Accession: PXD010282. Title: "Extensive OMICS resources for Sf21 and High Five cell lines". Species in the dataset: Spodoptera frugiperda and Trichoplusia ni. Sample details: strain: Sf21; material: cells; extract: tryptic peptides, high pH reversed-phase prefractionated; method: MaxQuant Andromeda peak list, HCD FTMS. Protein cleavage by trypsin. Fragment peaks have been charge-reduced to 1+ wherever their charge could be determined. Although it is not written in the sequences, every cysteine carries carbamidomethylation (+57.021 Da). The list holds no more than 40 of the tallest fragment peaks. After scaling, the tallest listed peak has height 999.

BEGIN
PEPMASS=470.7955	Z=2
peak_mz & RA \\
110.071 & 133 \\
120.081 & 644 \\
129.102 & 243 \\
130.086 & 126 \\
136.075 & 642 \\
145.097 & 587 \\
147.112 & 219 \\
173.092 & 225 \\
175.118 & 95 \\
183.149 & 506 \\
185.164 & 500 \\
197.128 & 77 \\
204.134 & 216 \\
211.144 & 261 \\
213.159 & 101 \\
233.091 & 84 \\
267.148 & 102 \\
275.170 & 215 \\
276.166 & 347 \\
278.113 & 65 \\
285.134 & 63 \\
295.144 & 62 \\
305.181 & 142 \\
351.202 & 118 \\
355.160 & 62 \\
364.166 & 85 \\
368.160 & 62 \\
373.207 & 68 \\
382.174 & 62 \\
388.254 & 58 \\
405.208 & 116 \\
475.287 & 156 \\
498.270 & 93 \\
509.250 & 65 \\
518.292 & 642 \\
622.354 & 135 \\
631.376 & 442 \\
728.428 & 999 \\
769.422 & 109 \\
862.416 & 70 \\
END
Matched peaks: 175.12 [y1 +R], 276.17 [y2 +T], 405.21 [y3 +E], 518.29 [y4 +L], 631.38 [y5 +L], 728.43 [y6 +P], 213.16 [b2 +VL], 185.16 [a2]
Hits:
1) VLPLLETR: 99%
Elemental formula: C43H77N11O12; Theoretical neutral mass: 939.5753 Da; Mass error: +1.2 ppm; Cleavages seen: 6 of 7; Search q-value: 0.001; Observed mass: 939.576 Da